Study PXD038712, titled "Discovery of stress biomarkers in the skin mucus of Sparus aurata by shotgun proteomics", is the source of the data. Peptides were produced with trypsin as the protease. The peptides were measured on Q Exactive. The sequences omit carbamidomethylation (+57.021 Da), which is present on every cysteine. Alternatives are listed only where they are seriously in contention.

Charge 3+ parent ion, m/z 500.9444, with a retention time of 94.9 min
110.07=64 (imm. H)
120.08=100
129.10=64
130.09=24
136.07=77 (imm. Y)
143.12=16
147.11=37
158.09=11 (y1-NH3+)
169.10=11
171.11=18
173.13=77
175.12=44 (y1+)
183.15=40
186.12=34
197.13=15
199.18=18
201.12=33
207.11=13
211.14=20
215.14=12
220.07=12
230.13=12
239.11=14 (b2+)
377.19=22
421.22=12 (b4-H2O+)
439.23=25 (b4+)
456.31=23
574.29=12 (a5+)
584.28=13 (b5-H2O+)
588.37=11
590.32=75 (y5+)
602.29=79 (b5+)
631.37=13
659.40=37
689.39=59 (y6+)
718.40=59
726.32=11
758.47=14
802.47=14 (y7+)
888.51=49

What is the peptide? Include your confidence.
HTSLYPLVSQSLR 99%